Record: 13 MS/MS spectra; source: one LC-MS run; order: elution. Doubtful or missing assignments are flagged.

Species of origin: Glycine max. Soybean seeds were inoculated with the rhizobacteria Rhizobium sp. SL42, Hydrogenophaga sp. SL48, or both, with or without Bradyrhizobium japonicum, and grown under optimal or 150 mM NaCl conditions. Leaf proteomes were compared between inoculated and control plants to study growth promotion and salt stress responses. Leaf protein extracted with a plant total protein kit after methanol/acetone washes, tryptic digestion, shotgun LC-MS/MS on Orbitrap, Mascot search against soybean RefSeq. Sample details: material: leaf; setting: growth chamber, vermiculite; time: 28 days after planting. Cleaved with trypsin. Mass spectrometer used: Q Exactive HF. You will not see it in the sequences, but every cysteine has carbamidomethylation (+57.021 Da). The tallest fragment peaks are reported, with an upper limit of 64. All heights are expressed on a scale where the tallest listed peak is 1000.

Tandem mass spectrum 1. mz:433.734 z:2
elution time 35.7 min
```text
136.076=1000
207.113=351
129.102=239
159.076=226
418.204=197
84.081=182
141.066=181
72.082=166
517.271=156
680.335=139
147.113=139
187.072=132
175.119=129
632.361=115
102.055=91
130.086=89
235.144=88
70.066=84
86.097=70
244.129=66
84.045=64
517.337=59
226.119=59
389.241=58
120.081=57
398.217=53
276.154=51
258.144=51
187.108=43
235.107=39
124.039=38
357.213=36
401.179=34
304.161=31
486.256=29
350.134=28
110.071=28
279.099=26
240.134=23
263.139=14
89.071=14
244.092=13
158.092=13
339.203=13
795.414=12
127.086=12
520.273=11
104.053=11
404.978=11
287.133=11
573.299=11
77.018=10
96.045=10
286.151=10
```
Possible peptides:
* AYDKLEK (prob. 99%)
Peak labels: 84.045 is Imm-E-H2O, 84.081 is Imm-K-NH3, 86.097 is Imm-L/I, 102.055 is Imm-E, 129.102 is y1-H2O, 130.086 is y1-NH3, 136.076 is Imm-Y, 147.113 is y1, 207.113 is a2, 235.107 is b2, 244.129 is internal-DK, 258.144 is y2-H2O, 276.154 is y2, 279.099 is internal-YD, 350.134 is b3, 357.213 is internal-DKL, 389.241 is y3, 398.217 is y6²⁺, 486.256 is internal-DKLE, 517.337 is y4, 520.273 is internal-YDKL, 573.299 is b5-H2O, 632.361 is y5, 795.414 is y6

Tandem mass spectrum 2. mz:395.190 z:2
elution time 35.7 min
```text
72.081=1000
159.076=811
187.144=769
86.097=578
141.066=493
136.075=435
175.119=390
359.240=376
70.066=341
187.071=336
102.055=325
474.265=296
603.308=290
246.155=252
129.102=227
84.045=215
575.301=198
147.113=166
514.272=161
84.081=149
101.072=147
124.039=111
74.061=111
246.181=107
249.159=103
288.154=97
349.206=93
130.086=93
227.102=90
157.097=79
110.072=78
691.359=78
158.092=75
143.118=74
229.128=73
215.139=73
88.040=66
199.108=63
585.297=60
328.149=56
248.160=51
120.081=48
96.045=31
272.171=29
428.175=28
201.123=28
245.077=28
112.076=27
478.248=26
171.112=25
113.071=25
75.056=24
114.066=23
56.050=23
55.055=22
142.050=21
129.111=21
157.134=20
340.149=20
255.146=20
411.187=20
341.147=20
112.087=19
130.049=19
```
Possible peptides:
* GEEDLAR (prob. 98%)
Peak labels: 84.045 is Imm-E-H2O, 86.097 is Imm-L/I, 88.040 is Imm-D, 102.055 is Imm-E, 112.087 is Imm-R-NH3, 158.092 is y1-NH3, 159.076 is a2, 175.119 is y1, 187.071 is b2, 229.128 is y2-NH3, 246.155 is y2, 359.240 is y3, 474.265 is y4, 585.297 is y5-H2O, 603.308 is y5

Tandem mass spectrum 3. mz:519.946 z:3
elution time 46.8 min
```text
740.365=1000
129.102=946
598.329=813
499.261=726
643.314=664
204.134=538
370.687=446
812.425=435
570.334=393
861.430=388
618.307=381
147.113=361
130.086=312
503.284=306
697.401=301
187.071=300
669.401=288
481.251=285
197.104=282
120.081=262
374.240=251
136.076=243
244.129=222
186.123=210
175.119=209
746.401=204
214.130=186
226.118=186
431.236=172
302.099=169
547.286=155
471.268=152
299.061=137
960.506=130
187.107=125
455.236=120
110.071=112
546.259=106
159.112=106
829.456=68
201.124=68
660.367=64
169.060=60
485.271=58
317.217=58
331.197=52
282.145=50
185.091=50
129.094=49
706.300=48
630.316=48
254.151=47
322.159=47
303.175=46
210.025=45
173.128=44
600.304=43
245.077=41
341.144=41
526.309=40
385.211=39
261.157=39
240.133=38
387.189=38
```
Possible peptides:
* GRPSTVVDKDEGLGK (prob. 99%)
Peak labels: 129.102 is y1-H2O, 130.086 is y1-NH3, 147.113 is y1, 159.112 is y3²⁺, 169.060 is internal-EG-H2O, 173.128 is internal-TV-CO, 185.091 is internal-PS, 186.123 is y2-H2O, 187.071 is internal-EG, 187.107 is y2-NH3, 197.104 is b2-NH3, 201.124 is internal-TV, 204.134 is y2, 214.130 is b2, 244.129 is internal-DK, 245.077 is internal-DE, 302.099 is internal-DEG, 317.217 is y3, 374.240 is y4, 471.268 is a5, 481.251 is b5-H2O, 485.271 is y5-H2O, 499.261 is b5, 503.284 is y5, 570.334 is a6, 598.329 is b6, 600.304 is y6-H2O, 618.307 is y6, 669.401 is a7, 697.401 is b7, 746.401 is y7, 812.425 is b8, 861.430 is y8, 960.506 is y9

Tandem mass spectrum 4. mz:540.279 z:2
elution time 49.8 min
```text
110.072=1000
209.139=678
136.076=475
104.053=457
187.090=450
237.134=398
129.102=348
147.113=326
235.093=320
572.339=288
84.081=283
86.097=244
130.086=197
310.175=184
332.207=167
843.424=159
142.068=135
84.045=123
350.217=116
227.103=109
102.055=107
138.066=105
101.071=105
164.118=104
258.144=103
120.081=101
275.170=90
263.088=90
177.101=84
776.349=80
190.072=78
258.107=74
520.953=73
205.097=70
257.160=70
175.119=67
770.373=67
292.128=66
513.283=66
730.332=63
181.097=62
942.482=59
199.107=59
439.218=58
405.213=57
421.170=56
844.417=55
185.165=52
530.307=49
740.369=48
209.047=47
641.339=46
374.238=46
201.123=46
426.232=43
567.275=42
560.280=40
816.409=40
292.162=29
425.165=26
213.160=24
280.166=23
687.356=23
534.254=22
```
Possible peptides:
* HVLYQEYK (prob. 99%)
Peak labels: 84.045 is Imm-E-H2O, 84.081 is Imm-K-NH3, 86.097 is Imm-L/I, 101.071 is Imm-Q, 102.055 is Imm-E, 110.072 is Imm-H, 129.102 is y1-H2O, 130.086 is y1-NH3, 136.076 is Imm-Y, 147.113 is y1, 185.165 is internal-VL-CO, 209.139 is a2, 213.160 is internal-VL, 237.134 is b2, 258.107 is internal-QE, 292.128 is internal-YQ, 292.162 is y2-H2O, 310.175 is y2, 332.207 is b3-H2O, 350.217 is b3, 405.213 is internal-LYQ, 421.170 is internal-YQE, 439.218 is y3, 513.283 is b4, 534.254 is internal-LYQE, 567.275 is y4, 641.339 is b5, 730.332 is y5, 770.373 is b6, 843.424 is y6, 942.482 is y7

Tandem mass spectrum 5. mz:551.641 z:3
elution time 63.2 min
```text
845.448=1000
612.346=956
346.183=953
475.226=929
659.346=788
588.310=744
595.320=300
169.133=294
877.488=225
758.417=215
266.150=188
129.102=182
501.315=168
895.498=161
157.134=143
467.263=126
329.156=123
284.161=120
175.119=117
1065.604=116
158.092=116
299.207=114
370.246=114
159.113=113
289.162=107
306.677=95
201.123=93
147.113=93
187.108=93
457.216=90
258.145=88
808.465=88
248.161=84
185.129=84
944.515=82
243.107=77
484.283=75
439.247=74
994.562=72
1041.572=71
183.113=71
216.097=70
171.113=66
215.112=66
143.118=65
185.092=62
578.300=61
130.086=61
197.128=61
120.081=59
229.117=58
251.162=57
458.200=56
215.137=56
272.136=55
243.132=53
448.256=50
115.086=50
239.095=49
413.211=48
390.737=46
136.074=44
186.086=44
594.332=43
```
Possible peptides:
* KAVANQPVSVAIEGGGR (prob. 99%)
Peak labels: 143.118 is internal-AV-CO, 157.134 is internal-AI-CO, 158.092 is y1-NH3, 159.113 is internal-VS-CO, 169.133 is internal-PV-CO, 171.113 is internal-AV, 175.119 is y1, 183.113 is b2-NH3, 185.129 is internal-AI, 186.086 is internal-AN, 187.108 is internal-VS, 197.128 is internal-PV, 215.112 is y2-NH3, 215.137 is internal-IE-CO, 243.107 is internal-NQ, 243.132 is internal-IE, 258.145 is internal-SVA, 266.150 is internal-PVS-H2O, 272.136 is y3-NH3, 284.161 is internal-PVS, 289.162 is y3, 299.207 is b3, 306.677 is b6²⁺, 329.156 is y4-NH3, 346.183 is y4, 370.246 is b4, 413.211 is internal-VANQ, 439.247 is b9-H2O²⁺, 448.256 is b9²⁺, 457.216 is y5-H2O, 458.200 is y5-NH3, 467.263 is b5-NH3, 475.226 is y5, 484.283 is b5, 588.310 is y6, 594.332 is b6-H2O, 595.320 is b6-NH3, 612.346 is b6, 659.346 is y7, 758.417 is y8, 808.465 is b8, 845.448 is y9, 877.488 is b9-H2O, 895.498 is b9, 944.515 is y10, 994.562 is b10, 1041.572 is y11, 1065.604 is b11

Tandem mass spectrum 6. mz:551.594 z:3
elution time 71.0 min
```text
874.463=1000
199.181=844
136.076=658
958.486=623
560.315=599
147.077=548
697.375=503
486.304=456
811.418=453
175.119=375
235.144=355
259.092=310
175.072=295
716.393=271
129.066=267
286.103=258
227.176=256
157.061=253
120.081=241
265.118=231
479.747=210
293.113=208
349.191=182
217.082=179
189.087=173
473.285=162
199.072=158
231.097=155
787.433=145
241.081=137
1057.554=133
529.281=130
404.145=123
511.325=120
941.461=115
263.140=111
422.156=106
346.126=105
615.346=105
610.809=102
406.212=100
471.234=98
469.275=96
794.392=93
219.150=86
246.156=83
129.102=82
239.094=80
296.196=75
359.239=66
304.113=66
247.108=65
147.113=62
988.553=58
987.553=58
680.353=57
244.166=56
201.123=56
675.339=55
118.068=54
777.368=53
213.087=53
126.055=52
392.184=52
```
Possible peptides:
* SSEEYVFNHSNLAR (prob. 99%)
Peak labels: 120.081 is Imm-F, 136.076 is Imm-Y, 147.077 is a2, 157.061 is b2-H2O, 175.072 is b2, 175.119 is y1, 189.087 is internal-SE-CO, 199.072 is internal-SE-H2O, 217.082 is internal-SE, 231.097 is internal-EE-CO, 235.144 is internal-YV-CO, 241.081 is internal-EE-H2O, 246.156 is y2, 259.092 is internal-EE, 263.140 is internal-YV, 265.118 is internal-EY-CO, 286.103 is b3-H2O, 293.113 is internal-EY, 304.113 is b3, 346.126 is internal-SEE, 349.191 is y6²⁺, 359.239 is y3, 392.184 is internal-EYV, 404.145 is internal-EEY-H2O, 406.212 is y7²⁺, 422.156 is internal-EEY, 471.234 is y8-NH3²⁺, 473.285 is y4, 479.747 is y8²⁺, 529.281 is y9²⁺, 560.315 is y5, 610.809 is y10²⁺, 675.339 is y11²⁺, 680.353 is y6-NH3, 697.375 is y6, 794.392 is y7-NH3, 811.418 is y7, 941.461 is y8-NH3, 958.486 is y8, 1057.554 is y9
Likely co-fragmented peptide: LLSATEPTLR/2 at m/z 550.82, with 227.176 is b2, 486.304 is y4, 615.346 is y5, 716.393 is y6, 787.433 is y7, 874.463 is y8, 987.553 is y9

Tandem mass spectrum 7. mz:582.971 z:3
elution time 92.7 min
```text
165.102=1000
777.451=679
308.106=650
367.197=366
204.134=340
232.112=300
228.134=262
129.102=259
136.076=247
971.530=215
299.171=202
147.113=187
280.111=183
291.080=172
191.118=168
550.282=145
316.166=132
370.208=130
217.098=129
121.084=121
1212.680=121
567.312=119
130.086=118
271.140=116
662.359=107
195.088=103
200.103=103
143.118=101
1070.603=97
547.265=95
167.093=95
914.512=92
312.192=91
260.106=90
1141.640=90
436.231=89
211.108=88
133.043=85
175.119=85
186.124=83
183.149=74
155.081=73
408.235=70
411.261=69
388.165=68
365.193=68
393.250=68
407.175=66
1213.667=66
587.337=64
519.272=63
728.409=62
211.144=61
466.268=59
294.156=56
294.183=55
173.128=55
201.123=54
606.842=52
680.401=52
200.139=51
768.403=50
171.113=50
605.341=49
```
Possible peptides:
* FCVQAAVGHPLTVYGK (prob. 99%)
Peak labels: 129.102 is y1-H2O, 130.086 is y1-NH3, 133.043 is Imm-C(cam), 136.076 is Imm-Y, 143.118 is internal-AV-CO, 147.113 is y1, 167.093 is internal-GH-CO, 171.113 is internal-AV, 173.128 is internal-TV-CO, 183.149 is internal-PL-CO, 186.124 is y2-H2O, 195.088 is internal-GH, 200.103 is internal-QA, 200.139 is internal-VQ-CO, 201.123 is internal-TV, 204.134 is y2, 211.144 is internal-PL, 228.134 is internal-VQ, 232.112 is internal-CV-CO, 260.106 is internal-CV, 271.140 is internal-QAA, 280.111 is a2, 294.156 is internal-VGH, 294.183 is internal-PLT-H2O, 299.171 is internal-VQA, 308.106 is b2, 312.192 is internal-PLT, 365.193 is internal-AVGH, 367.197 is y3, 370.208 is internal-VQAA, 388.165 is internal-CVQ, 407.175 is b3, 411.261 is internal-PLTV, 466.268 is y4, 550.282 is y5-NH3, 567.312 is y5, 606.842 is y12²⁺, 662.359 is y13-NH3²⁺, 680.401 is y6, 777.451 is y7, 914.512 is y8, 971.530 is y9, 1070.603 is y10, 1141.640 is y11, 1212.680 is y12

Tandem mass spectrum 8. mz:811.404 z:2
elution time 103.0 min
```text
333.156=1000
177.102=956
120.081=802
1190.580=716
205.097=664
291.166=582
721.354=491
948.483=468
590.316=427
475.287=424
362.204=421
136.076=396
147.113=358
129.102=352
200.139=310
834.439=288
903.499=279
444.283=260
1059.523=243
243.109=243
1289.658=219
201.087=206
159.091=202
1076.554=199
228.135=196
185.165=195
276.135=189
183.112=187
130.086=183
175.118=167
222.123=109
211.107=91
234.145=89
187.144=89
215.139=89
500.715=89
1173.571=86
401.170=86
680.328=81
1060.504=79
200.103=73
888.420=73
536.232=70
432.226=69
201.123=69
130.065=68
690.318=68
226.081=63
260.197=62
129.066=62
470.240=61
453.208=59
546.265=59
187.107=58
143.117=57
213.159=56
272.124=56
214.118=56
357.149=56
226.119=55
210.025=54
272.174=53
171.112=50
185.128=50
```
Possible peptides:
* GFQVNQNLMDLAGSK (prob. 99%)
Peak labels: 120.081 is Imm-F, 129.066 is internal-AG, 129.102 is y1-H2O, 130.086 is y1-NH3, 147.113 is y1, 177.102 is a2, 185.128 is internal-LA, 200.139 is internal-QV-CO, 205.097 is b2, 214.118 is internal-VN, 228.135 is internal-QV, 234.145 is y2, 243.109 is internal-NQ, 276.135 is internal-FQ, 291.166 is y3, 333.156 is b3, 357.149 is internal-NQN, 362.204 is y4, 432.226 is b4, 475.287 is y5, 546.265 is b5, 590.316 is y6, 721.354 is y7, 834.439 is y8, 948.483 is y9, 1059.523 is y10-NH3, 1190.580 is y11, 1289.658 is y12

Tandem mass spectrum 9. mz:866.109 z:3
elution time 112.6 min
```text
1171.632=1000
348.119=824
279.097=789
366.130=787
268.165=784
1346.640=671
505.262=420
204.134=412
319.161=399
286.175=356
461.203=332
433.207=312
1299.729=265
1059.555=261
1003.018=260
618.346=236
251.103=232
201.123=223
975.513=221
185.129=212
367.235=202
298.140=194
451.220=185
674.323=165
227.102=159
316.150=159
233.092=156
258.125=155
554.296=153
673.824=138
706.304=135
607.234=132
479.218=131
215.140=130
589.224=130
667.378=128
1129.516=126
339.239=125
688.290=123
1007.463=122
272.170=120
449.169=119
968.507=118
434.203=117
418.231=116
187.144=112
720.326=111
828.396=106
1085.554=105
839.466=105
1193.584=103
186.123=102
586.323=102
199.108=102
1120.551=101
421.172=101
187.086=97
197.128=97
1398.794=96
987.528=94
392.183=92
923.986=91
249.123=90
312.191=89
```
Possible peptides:
* YDSILGTFDADVKPVGSNVISVDGK (prob. 99%)
Peak labels: 186.123 is y2-H2O, 197.128 is internal-PV, 201.123 is internal-SI, 204.134 is y2, 249.123 is internal-TF, 251.103 is a2, 279.097 is b2, 298.140 is internal-DSI-H2O, 316.150 is internal-DSI, 319.161 is y3, 348.119 is b3-H2O, 366.130 is b3, 418.231 is y4, 421.172 is internal-GTFD, 449.169 is internal-FDAD, 451.220 is a4, 461.203 is b4-H2O, 479.218 is b4, 505.262 is y5, 554.296 is internal-PVGSNV, 586.323 is y12²⁺, 618.346 is y6, 923.986 is y18²⁺, 975.513 is y10, 1003.018 is y20²⁺, 1059.555 is y21²⁺, 1171.632 is y12, 1299.729 is y13, 1398.794 is y14

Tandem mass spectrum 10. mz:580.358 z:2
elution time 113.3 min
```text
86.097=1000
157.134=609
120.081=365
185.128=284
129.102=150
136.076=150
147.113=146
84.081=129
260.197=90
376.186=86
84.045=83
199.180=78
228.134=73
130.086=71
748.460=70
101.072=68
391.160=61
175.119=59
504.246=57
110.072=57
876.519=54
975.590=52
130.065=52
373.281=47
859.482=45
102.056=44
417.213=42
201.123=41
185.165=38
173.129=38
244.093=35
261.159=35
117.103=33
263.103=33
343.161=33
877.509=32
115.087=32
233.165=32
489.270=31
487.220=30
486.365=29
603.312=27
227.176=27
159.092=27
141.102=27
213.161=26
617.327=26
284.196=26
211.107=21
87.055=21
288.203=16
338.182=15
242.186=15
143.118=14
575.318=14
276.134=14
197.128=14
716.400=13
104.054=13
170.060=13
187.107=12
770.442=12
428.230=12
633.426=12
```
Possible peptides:
* AIVQDFLILK (prob. 99%)
Peak labels: 84.045 is Imm-Q-NH3, 84.081 is Imm-K-NH3, 86.097 is Imm-L/I, 101.072 is Imm-Q, 120.081 is Imm-F, 129.102 is y1-H2O, 130.086 is y1-NH3, 147.113 is y1, 157.134 is a2, 185.128 is b2, 185.165 is internal-IV-CO, 199.180 is internal-LI-CO, 213.161 is internal-IV, 227.176 is internal-LI, 228.134 is internal-VQ, 233.165 is internal-FL-CO, 242.186 is y2-H2O, 244.093 is internal-QD, 260.197 is y2, 261.159 is internal-FL, 263.103 is internal-DF, 284.196 is b3, 343.161 is internal-VQD, 373.281 is y3, 376.186 is internal-DFL, 391.160 is internal-QDF, 486.365 is y4, 489.270 is internal-DFLI, 504.246 is internal-QDFL, 748.460 is y6, 876.519 is y7, 975.590 is y8

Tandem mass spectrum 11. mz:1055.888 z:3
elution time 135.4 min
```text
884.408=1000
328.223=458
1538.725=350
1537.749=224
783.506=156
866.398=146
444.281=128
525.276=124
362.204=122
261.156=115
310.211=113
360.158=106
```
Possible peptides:
* TLLVLSGVTTLAMLQSPNNSIQPDFYTNK (prob. 90%)
Peak labels: 261.156 is y2, 310.211 is b3-H2O, 328.223 is b3, 360.158 is internal-PDF, 362.204 is y3, 525.276 is y4, 783.506 is b8, 866.398 is y7-H2O, 884.408 is y7, 1537.749 is y13

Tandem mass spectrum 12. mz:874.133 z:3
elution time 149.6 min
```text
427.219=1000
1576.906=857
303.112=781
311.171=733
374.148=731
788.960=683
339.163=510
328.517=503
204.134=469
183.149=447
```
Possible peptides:
* MGNALPLTDMPLGTAIHNIEITLGK (prob. 60%)
* anything else (prob. 40%)
Peak labels: 204.134 is y2, 303.112 is b3, 374.148 is b4, 427.219 is internal-PLTD, 788.960 is y15²⁺, 1576.906 is y15

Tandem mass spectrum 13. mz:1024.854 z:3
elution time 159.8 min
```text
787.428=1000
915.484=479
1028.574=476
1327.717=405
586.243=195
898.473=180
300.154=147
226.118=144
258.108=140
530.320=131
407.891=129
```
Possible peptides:
* AQQEEIGDGANLTISFAGELLQGAEELIR (prob. 60%)
* anything else (prob. 40%)
Peak labels: 258.108 is internal-QE, 300.154 is internal-EIG, 530.320 is y4, 586.243 is b5, 787.428 is y7, 915.484 is y8, 1028.574 is y9, 1327.717 is y12